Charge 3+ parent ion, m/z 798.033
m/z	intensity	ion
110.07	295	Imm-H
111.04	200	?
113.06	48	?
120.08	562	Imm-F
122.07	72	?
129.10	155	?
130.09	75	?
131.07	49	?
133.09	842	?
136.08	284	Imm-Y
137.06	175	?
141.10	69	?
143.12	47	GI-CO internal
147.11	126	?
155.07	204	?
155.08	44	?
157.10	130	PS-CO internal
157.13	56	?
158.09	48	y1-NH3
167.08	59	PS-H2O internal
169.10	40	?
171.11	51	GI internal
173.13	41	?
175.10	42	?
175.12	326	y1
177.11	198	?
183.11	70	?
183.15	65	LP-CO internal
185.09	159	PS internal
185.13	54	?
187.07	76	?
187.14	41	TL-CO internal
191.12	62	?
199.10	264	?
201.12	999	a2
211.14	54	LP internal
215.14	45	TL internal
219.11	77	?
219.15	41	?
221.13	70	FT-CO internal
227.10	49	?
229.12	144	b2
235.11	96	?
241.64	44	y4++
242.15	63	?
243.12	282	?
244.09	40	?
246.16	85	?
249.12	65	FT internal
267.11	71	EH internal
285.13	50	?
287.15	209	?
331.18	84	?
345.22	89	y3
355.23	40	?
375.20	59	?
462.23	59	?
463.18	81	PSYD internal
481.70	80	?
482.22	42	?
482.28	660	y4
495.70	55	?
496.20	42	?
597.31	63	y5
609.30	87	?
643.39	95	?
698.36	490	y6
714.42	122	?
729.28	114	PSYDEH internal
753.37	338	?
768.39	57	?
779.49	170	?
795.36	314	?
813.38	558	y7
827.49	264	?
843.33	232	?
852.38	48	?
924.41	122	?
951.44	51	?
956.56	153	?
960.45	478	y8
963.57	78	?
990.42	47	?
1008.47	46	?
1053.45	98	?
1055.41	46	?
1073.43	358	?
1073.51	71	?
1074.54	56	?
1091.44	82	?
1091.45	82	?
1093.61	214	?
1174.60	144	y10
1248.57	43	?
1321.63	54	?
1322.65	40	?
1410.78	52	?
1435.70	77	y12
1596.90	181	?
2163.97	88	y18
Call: DLPSYDEHNFTLFN[+0.9840]TDHGIR
Estimated confidence: 99%
Close rivals: none found
PTMs: deamidation on N14
Theoretical neutral mass: 2391.0768 Da
Bonds covered: 10 of 19
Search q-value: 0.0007
Stretches of unproven order: D1-L2, P3-H8, N9-F10, T11-L12, G18-I19

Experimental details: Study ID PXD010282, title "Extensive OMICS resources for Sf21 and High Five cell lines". The study covers Spodoptera frugiperda and Trichoplusia ni. Sample conditions: strain: Sf21; material: cells; extract: tryptic peptides, high pH reversed-phase prefractionated; method: MaxQuant Andromeda peak list, HCD FTMS. Proteolysis was carried out with trypsin. Note that fragments of known charge are reported as if singly charged.